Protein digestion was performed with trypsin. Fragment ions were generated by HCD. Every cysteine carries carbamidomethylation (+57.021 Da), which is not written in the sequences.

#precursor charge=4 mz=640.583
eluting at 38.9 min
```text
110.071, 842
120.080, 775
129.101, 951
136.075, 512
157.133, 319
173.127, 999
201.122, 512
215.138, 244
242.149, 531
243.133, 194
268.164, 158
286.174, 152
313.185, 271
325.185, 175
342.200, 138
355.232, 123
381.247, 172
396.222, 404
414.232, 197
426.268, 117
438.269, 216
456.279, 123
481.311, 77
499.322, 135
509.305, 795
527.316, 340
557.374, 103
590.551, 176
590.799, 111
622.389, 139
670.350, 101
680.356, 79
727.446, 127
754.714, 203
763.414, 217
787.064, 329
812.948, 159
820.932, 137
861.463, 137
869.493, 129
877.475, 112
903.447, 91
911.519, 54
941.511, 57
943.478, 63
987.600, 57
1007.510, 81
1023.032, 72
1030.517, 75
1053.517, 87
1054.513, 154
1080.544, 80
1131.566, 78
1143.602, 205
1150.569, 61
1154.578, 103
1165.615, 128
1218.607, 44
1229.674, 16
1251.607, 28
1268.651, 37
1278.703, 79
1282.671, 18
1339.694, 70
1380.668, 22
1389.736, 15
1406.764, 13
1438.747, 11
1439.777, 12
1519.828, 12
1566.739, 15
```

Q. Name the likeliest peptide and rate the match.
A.
* LQLCYQLTTVGKFEEAVEKFR [99%]

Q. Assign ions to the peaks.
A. 1007.510 y8 | 1154.578 y9 | 1282.671 y10 | 1339.694 y11 | 670.350 y11 2+ | 820.932 y14 2+ | 877.475 y15 2+ | 941.511 y16 2+ | 1023.032 y17 2+ | 242.149 b2 | 355.232 b3 | 120.080 Imm-F | 136.075 Imm-Y

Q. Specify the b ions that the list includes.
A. b2 and b3.

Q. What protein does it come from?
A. Coatomer subunit alpha (COPA, P53621), residues 1010 to 1030.

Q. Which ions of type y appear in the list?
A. y8, y9, y10, y11, y14, y15, y16 and y17.